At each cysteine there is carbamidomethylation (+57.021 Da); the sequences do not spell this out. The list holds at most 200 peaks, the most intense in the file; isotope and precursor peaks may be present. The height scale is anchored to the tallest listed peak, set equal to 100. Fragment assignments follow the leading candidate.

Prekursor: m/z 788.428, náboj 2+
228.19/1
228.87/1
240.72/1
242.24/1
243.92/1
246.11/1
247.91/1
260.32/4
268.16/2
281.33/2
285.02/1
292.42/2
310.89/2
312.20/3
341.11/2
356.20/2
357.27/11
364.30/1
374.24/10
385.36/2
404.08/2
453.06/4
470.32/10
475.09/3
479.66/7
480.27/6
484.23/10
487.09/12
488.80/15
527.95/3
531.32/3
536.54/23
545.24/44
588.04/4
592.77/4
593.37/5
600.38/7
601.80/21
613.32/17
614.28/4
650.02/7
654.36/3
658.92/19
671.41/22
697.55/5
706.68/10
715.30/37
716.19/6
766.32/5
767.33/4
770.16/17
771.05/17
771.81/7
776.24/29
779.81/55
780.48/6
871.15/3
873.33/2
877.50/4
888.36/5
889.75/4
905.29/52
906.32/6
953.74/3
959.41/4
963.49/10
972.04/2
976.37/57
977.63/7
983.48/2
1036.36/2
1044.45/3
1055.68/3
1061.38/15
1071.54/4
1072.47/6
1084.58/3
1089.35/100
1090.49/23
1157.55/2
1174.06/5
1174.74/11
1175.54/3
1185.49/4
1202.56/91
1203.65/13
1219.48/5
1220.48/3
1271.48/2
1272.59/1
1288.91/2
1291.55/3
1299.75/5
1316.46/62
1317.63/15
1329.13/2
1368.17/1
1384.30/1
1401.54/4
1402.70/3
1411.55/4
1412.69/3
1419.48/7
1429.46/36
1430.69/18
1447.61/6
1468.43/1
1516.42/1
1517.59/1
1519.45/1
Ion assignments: 374.24 [y(3) +NIK], 487.09 [y(4) +L], 600.38 [y(5) +L], 671.41 [y(6) +A], 963.49 [y(8) +YE], 1291.55 [y(11) +AQE], 484.23 [b(4)], 613.32 [b(5) +E], 776.24 [b(6) +Y], 905.29 [b(7) +E], 976.37 [b(8) +A], 488.80 [b(8)^2+], 1089.35 [b(9) +L], 545.24 [b(9)^2+], 1202.56 [b(10) +L], 1316.46 [b(11) +N], 658.92 [b(11)^2+], 1429.46 [b(12) +I], 715.30 [b(12)^2+], 470.32 [y(4)-17], 654.36 [y(6)-17], 888.36 [b(7)-17], 959.41 [b(8)-17], 1071.54 [b(9)-18], 1072.47 [b(9)-17], 1185.49 [b(10)-17], 1411.55 [b(12)-18], 1061.38 [a(9)], 601.80 [b(10)^2+ or y(10)-18^2+], 614.28 [b(5) isotope], 906.32 [b(7) isotope], 1090.49 [b(9) isotope], 1203.65 [b(10) isotope], 1317.63 [b(11) isotope]
Assignment: RQAQEYEALLNIK
Posterior probability: 99%
Other candidates: none
Modified residues: none
Molecular formula: C69H114N20O22
Backbone bonds with an ion: 10 of 12
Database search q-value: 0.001
Protein match: Keratin, type I cytoskeletal 18 (KRT18, P05783)
Protein positions: 358-370
Taxon: Homo sapiens
Observed mass: 1574.841 Da
Cleavage: one end was not made by the enzyme

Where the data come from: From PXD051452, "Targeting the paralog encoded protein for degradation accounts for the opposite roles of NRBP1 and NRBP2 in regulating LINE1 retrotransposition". The specimen is from Homo sapiens. Sample conditions: strain: MCF-7; material: cells; extract: immunoprecipitate, in-gel trypsin digest. The digesting enzyme was trypsin. Fragment m/z values are accurate only to about 0.5.